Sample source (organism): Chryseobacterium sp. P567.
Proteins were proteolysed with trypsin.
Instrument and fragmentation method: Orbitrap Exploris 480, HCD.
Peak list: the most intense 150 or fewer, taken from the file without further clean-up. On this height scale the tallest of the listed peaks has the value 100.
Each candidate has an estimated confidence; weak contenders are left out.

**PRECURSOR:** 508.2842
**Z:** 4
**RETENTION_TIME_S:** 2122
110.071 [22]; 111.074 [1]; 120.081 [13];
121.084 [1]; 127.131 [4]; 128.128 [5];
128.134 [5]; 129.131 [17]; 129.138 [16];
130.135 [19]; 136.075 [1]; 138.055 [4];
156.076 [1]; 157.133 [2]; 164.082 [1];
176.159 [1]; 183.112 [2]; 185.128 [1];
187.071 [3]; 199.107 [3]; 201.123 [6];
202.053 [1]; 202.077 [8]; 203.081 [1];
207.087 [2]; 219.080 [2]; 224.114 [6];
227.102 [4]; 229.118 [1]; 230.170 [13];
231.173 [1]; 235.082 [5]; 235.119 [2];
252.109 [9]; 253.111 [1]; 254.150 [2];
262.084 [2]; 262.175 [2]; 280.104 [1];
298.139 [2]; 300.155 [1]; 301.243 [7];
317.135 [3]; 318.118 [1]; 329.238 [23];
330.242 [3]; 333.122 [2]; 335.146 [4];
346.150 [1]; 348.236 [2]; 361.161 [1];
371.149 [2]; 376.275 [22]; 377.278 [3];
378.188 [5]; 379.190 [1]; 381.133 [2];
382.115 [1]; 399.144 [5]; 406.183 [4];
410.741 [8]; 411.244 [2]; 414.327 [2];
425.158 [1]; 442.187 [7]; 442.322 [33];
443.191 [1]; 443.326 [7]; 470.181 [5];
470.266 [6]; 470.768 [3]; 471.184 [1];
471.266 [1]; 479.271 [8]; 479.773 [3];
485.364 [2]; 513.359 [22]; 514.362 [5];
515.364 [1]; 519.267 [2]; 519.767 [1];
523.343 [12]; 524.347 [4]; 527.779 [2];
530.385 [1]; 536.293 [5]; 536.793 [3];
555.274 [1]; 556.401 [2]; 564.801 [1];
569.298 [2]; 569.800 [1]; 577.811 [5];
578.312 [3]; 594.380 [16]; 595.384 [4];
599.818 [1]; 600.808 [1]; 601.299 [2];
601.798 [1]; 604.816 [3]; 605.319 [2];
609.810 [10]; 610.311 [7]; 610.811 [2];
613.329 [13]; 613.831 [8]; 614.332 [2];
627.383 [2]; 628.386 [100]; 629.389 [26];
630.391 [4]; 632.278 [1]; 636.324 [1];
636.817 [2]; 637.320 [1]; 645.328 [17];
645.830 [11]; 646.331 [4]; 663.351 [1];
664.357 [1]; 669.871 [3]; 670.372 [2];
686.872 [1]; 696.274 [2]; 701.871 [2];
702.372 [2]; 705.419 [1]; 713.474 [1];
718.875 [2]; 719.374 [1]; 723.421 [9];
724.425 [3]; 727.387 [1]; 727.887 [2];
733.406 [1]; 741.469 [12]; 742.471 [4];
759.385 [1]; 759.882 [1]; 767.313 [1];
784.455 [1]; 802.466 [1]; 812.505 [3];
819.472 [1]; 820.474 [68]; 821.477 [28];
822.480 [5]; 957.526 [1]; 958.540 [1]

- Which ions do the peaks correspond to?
  110.071 → H immonium
111.074 → H immonium 13C
120.081 → F immonium
121.084 → F immonium 13C
127.131 → tag reporter
128.128 → tag reporter
128.134 → tag reporter
129.131 → tag reporter
129.138 → tag reporter
130.135 → tag reporter
157.133 → internal LA-CO
185.128 → internal LA
187.071 → internal AD
199.107 → internal PE-CO
201.123 → internal DL-CO
219.080 → internal AM[Oxidation]
224.114 → internal NH-CO
227.102 → internal PE
229.118 → internal DL
230.170 → tag ion
231.173 → tag ion 13C
235.119 → internal HP
252.109 → internal NH
253.111 → internal NH 13C
262.084 → internal M[Oxidation]N
262.175 → y2(2+)
298.139 → internal PEA
300.155 → internal LAD
301.243 → a1
329.238 → b1
330.242 → b1 13C
333.122 → internal AM[Oxidation]N
376.275 → y1
377.278 → y1 13C
399.144 → internal M[Oxidation]NH
410.741 → y5(2+)
411.244 → y5(2+) 13C
414.327 → a2
442.322 → b2
443.326 → b2 13C
470.181 → internal AM[Oxidation]NH
470.266 → y6-H2O(2+)
470.768 → y6-H2O(2+) 13C
471.184 → internal AM[Oxidation]NH 13C
471.266 → y6-H2O(2+) 13C2
479.271 → y6(2+)
479.773 → y6(2+) 13C
485.364 → a3
513.359 → b3
514.362 → b3 13C
515.364 → b3 13C2
523.343 → y2
524.347 → y2 13C
527.779 → y7-NH3(2+)
536.293 → y7(2+)
536.793 → y7(2+) 13C
577.811 → y8-CH4SO(2+)
578.312 → y8-CH4SO(2+) 13C
594.380 → y3
595.384 → y3 13C
600.808 → y8-H2O(2+)
601.299 → y8-NH3(2+)
601.798 → y8-NH3(2+) 13C
609.810 → y8(2+)
610.311 → y8(2+) 13C
610.811 → y8(2+) 13C2
613.329 → y9-CH4SO(2+)
613.831 → y9-CH4SO(2+) 13C
614.332 → y9-CH4SO(2+) 13C2
628.386 → b4
629.389 → b4 13C
630.391 → b4 13C2
636.324 → y9-H2O(2+)
636.817 → y9-NH3(2+)
637.320 → y9-NH3(2+) 13C
645.328 → y9(2+)
645.830 → y9(2+) 13C
646.331 → y9(2+) 13C2
669.871 → y10-CH4SO(2+)
670.372 → y10-CH4SO(2+) 13C
701.871 → y10(2+)
702.372 → y10(2+) 13C
705.419 → y4-H2O
713.474 → a5
718.875 → b11(2+)
719.374 → b11(2+) 13C
723.421 → y4
724.425 → y4 13C
727.387 → y11-CH4SO(2+)
727.887 → y11-CH4SO(2+) 13C
741.469 → b5
742.471 → b5 13C
759.385 → y11(2+)
759.882 → y11(2+) 13C
802.466 → y5-H2O
812.505 → b6
820.474 → y5
821.477 → y5 13C
822.480 → y5 13C2
957.526 → y6

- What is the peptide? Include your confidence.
  * [TMT6plex]-VLADLAM[Oxidation]NHPEAFK[TMT6plex]: confident